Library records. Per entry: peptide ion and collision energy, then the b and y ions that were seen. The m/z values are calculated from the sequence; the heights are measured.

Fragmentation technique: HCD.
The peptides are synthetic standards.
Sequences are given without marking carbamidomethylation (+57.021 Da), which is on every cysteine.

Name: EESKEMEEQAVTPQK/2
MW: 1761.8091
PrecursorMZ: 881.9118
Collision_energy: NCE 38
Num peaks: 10
147.113 5 y1
259.092 13 b2
275.171 15 y2
372.224 100 y3
473.272 33 y4
603.262 13 b5
643.377 5 y6
734.303 6 b6
900.479 6 y8
1289.604 5 y11

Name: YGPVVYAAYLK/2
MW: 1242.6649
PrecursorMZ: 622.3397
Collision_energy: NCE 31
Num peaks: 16
147.113 17 y1
221.092 11 b2
260.197 12 y2
318.145 9 b3
417.213 10 b4
423.260 14 y3
494.297 12 y4
512.297 42 y9²⁺
516.282 6 b5
565.334 25 y5
728.398 74 y6
821.419 4 b8
827.466 100 y7
926.535 25 y8
1023.587 13 y9
1080.609 16 y10

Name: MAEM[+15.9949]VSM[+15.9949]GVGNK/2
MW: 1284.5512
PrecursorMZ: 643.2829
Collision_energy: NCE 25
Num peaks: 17
147.113 41 y1
203.085 45 b2
318.177 68 y3
332.127 25 b3
474.267 18 y5
477.723 11 y9²⁺
479.163 29 b4
542.244 33 y10²⁺
577.763 26 y11²⁺
578.231 23 b5
621.302 29 y6
708.334 100 y7
807.403 56 y8
812.299 11 b7
869.320 16 b8
954.438 28 y9
1083.481 29 y10